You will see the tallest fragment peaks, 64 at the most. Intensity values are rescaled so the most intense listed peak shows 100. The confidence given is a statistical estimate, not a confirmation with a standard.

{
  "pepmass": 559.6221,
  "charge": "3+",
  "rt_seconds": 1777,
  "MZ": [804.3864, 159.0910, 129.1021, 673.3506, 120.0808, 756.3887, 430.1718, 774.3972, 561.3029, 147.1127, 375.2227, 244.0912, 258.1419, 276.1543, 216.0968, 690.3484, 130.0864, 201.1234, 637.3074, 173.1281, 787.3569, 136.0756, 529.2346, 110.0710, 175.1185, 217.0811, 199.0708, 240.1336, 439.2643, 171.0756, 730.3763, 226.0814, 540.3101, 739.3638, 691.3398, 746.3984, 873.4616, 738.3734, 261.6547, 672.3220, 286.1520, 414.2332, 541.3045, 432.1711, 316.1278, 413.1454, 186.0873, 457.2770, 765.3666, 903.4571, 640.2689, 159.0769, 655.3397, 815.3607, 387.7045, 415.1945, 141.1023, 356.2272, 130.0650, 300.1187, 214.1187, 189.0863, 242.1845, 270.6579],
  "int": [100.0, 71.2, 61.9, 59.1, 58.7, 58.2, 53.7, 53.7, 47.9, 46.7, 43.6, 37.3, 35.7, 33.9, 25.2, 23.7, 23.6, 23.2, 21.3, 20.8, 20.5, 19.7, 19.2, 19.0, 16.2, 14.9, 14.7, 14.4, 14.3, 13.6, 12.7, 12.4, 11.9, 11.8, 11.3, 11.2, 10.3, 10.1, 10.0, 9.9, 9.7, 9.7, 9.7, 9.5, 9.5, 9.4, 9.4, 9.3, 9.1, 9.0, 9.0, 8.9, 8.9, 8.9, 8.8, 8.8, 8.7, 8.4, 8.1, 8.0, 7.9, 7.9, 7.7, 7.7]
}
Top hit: KLNTTDTVNEWVEK
Estimated probability: 0.99
PTMs: none
Calculated monoisotopic mass: 1675.8417 Da
Backbone bonds with an ion: 11 of 13
Observed mass: 1675.844 Da
Stretches of unproven order: K1-L2, T5-D6
Labelled peaks: {"y1-H2O": 129.1021, "y1-NH3": 130.0864, "y1": 147.1127, "imm. W": 159.0910, "int. TV-CO": 173.1281, "int. TD-CO": 189.0863, "int. TD-H2O": 199.0708, "int. TV": 201.1234, "int. VN": 214.1187, "int. NT": 216.0968, "int. TD": 217.0811, "int. NE-H2O": 226.0814, "b2": 242.1845, "int. NE": 244.0912, "y2-H2O": 258.1419, "b5-H2O^2": 270.6579, "y2": 276.1543, "int. WV": 286.1520, "int. EW": 316.1278, "b3": 356.2272, "y3": 375.2227, "b7^2": 387.7045, "int. EWV": 415.1945, "int. NEW": 430.1718, "int. NTTD": 432.1711, "b4-H2O": 439.2643, "b4": 457.2770, "b5-H2O": 540.3101, "b5-NH3": 541.3045, "y4": 561.3029, "b6-H2O": 655.3397, "b6": 673.3506, "y5": 690.3484, "a7": 746.3984, "b7-H2O": 756.3887, "b7": 774.3972, "y6-NH3": 787.3569, "y6": 804.3864, "b8": 873.4616, "y7": 903.4571}

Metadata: Enzymatic digestion was performed using trypsin. Fragmentation by HCD; spectra measured on Q Exactive.